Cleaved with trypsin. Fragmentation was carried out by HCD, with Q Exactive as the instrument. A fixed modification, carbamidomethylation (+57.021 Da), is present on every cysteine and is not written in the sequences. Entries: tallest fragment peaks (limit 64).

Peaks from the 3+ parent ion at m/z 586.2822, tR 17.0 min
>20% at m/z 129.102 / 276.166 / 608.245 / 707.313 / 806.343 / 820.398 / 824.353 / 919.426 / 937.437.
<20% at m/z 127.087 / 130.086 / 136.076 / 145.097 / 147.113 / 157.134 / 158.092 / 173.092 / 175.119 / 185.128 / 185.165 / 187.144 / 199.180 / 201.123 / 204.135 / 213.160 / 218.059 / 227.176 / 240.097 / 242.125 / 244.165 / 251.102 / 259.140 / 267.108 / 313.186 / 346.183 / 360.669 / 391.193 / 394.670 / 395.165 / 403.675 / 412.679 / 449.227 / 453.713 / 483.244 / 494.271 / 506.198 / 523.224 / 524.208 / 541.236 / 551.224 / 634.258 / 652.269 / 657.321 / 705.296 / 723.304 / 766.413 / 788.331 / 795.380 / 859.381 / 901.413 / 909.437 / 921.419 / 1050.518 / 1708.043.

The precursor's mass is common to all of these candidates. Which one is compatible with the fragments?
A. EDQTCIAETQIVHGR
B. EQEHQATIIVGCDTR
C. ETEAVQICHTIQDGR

B, peptide EQEHQATIIVGCDTR.

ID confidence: very strong, 99%
Fragment matches: y1 = 175.12; y2 = 276.17; y3 = 391.19; y4 = 551.22; y5 = 608.25; y6 = 707.31; y7 = 820.40; b4 = 524.21; b5 = 652.27; b6 = 723.30; b7 = 824.35; b7^2 = 412.68; b8 = 937.44; b9 = 1050.52; y1-NH3 = 158.09; y2-NH3 = 259.14; y4-H2O^2 = 267.11; b2-H2O = 240.10; b4-H2O = 506.20; b5-H2O = 634.26; b6-H2O = 705.30; b7-H2O = 806.34; b7-H2O^2 = 403.68; b8-H2O = 919.43; a8 = 909.44; AT-CO internal = 145.10; AT internal = 173.09; IV-CO internal = 185.17; II-CO internal = 199.18; IV internal = 213.16; GC internal = 218.06; II internal = 227.18; QEH internal = 395.17; QEHQ internal = 523.22